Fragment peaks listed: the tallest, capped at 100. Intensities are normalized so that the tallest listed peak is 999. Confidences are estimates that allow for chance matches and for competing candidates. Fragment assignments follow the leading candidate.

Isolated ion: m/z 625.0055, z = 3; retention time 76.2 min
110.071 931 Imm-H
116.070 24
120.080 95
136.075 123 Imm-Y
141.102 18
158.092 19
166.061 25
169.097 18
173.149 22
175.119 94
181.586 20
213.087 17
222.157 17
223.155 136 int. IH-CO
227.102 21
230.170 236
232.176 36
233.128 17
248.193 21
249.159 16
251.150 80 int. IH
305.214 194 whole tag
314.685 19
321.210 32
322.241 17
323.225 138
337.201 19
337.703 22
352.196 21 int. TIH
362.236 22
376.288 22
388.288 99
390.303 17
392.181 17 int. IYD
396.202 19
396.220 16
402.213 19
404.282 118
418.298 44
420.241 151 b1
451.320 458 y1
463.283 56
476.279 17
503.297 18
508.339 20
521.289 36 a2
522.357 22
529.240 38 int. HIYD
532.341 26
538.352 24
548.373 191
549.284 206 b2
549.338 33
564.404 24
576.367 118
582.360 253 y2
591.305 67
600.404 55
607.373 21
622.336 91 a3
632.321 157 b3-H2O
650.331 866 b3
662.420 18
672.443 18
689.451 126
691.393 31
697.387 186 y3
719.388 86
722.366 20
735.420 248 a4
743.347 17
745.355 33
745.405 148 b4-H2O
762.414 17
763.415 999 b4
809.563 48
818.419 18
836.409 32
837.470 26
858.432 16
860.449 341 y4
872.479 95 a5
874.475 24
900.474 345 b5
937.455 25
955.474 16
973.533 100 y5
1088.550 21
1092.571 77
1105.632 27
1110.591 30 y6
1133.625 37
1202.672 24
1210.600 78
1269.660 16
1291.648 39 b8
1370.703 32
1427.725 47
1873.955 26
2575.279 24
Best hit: (+304.21)-DETIHIYDMK(+304.21)
Confidence: very high
Runners-up: nothing close
Formula: C71[13C]14H135N15[15N]4O25S | Precursor mass error: -0.1 ppm | Taxon: Mus musculus | Precursor neutral mass: 1871.995 Da | Residues the ladder does not order: none

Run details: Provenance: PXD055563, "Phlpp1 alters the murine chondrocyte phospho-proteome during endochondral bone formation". Species sampled: Mus musculus. The sample: material: chondrocytes; extract: total protein (unenriched); fraction: 10. The digesting enzyme was trypsin. The instrument in this experiment was Orbitrap Fusion Lumos.